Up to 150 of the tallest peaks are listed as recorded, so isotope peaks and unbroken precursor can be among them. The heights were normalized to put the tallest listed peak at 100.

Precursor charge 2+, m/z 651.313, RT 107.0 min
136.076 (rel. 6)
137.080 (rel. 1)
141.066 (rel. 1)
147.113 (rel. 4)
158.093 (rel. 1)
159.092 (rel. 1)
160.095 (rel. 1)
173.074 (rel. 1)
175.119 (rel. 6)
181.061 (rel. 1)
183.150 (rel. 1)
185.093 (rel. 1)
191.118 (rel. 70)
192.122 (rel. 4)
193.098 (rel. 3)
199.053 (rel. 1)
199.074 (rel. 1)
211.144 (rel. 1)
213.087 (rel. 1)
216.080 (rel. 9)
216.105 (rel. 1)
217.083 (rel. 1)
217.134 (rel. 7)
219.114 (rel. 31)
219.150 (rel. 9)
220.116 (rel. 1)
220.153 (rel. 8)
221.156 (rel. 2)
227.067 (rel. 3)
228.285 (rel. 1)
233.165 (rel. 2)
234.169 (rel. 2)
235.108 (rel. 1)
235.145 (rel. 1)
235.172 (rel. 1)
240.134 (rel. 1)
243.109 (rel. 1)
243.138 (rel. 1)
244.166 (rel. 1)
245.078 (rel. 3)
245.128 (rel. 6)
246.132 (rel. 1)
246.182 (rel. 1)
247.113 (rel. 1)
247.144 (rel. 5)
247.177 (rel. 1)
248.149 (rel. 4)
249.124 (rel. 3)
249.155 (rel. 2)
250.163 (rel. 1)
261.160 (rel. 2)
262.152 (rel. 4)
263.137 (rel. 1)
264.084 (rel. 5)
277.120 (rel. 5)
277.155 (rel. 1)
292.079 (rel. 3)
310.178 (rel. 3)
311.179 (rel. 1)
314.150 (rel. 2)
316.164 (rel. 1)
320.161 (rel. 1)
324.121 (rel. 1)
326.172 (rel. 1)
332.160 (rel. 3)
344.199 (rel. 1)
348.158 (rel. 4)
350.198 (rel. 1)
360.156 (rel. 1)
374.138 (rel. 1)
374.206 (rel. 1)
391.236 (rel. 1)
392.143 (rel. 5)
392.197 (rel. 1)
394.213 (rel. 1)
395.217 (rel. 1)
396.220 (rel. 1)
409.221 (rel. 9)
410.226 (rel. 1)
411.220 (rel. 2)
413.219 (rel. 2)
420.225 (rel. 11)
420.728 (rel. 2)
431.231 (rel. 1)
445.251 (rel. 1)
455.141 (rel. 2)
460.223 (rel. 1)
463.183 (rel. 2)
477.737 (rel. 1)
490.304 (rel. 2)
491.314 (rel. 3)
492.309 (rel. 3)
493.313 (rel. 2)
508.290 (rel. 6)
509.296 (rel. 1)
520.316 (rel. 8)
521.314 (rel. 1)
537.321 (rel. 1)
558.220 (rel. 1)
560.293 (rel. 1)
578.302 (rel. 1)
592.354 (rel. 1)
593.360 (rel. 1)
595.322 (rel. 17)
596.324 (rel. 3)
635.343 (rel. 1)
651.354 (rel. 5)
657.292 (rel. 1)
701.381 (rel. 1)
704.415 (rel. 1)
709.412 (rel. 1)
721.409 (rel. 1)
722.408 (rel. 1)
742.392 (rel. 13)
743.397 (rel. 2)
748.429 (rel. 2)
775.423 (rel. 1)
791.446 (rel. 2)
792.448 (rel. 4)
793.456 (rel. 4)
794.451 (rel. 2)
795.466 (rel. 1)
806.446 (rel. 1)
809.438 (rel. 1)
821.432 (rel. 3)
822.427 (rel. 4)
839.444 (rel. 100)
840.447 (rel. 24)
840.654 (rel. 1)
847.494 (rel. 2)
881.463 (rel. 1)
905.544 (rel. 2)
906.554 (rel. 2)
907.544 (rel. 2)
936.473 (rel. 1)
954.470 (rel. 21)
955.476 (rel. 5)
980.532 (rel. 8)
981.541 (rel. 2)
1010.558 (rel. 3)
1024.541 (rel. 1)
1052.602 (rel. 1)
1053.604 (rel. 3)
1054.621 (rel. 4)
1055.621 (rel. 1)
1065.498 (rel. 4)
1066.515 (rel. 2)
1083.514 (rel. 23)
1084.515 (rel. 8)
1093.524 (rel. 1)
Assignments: {"175.119": "y1 +R", "262.152": "y2 +S", "409.221": "y3 +F", "508.290": "y4 +V", "595.322": "y5 +S", "742.392": "y6 +F", "839.444": "y7 +P", "420.225": "y7^2", "954.470": "y8 +D", "477.737": "y8^2", "1083.514": "y9 +E", "219.114": "b2 +AF", "348.158": "b3 +E", "463.183": "b4 +D", "158.093": "y1-NH3", "245.128": "y2-NH3", "392.197": "y3-NH3", "821.432": "y7-H2O", "411.220": "y7-H2O^2", "1065.498": "y9-H2O", "191.118": "a2", "320.161": "a3", "185.093": "DP-CO internal", "213.087": "DP internal", "217.083": "ED-CO internal", "219.150": "VF-CO internal", "227.067": "ED-H2O internal", "235.108": "FS internal", "245.078": "ED internal", "247.144": "VF internal", "249.124": "FE-CO internal", "277.120": "FE internal", "314.150": "PFS-H2O internal", "332.160": "PFS internal", "360.156": "DPF internal", "374.138": "FED-H2O internal", "392.143": "FED internal", "431.231": "PFSV internal", "578.302": "PFSVF internal", "192.122": "a2+i", "220.116": "b2+i", "246.132": "y2-NH3+i", "410.226": "y3+i", "420.728": "y7^2+i", "509.296": "y4+i", "596.324": "y5+i", "743.397": "y6+i", "840.447": "y7+i", "955.476": "y8+i", "1084.515": "y9+i"}
Putative peptide: AFEDPFSVFSR
Match probability: 99%
Elemental formula: C61H84N14O18
Bonds covered: 9 of 10

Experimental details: The origin of the sample is Bombyx mori. Experimental condition: material: whole animal; time: pupa, day 3 post-pupation; stage: pupa. Protease: trypsin. Instrument = Orbitrap Exploris 480; fragmentation = HCD.